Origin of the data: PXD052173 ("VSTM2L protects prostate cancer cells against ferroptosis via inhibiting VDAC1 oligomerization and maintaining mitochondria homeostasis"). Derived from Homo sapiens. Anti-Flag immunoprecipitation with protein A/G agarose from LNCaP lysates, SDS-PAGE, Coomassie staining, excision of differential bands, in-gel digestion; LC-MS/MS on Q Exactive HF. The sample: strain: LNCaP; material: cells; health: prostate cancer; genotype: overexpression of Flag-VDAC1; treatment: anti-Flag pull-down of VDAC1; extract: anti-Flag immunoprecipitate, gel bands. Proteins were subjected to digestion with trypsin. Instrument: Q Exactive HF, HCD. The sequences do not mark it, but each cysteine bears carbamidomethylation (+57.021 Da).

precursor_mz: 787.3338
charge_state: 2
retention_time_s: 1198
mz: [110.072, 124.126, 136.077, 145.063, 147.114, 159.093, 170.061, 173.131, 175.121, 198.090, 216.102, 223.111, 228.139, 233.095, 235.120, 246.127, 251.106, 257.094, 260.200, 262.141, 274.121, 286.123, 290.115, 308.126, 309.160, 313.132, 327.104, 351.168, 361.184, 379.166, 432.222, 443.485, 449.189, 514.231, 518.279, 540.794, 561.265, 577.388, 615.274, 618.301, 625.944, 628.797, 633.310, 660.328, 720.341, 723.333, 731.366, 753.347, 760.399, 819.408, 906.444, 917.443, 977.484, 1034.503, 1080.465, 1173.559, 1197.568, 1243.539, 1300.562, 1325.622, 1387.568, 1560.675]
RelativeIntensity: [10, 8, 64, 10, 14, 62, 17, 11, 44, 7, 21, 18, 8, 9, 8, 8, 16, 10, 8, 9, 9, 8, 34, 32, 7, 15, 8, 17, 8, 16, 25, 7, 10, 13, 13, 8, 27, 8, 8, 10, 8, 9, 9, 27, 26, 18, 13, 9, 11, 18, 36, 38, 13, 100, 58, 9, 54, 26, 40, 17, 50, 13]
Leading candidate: WSGYM(+31.99)EGAVEAGER
Certainty: 90%
Modifications: dioxidation on M5
Formula: C66H96N18O25S
Theoretical neutral mass: 1572.6515 Da
Matched intensity: 48%
Bond coverage: 11 of 13
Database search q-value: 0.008
Observed mass: 1572.653 Da
Explained peaks: 175.121 y1, 361.184 y3, 432.222 y4, 561.265 y5, 660.328 y6, 731.366 y7, 917.443 y9, 1080.465 y10, 1243.539 y11, 1300.562 y12, 1387.568 y13, 274.121 b2, 313.132 b3-18, 246.127 a2, 145.063 int SG, 290.115 int SGY-18, 308.126 int SGY, 327.104 int YM(+31.99), 136.077 imm. Y, 159.093 imm. W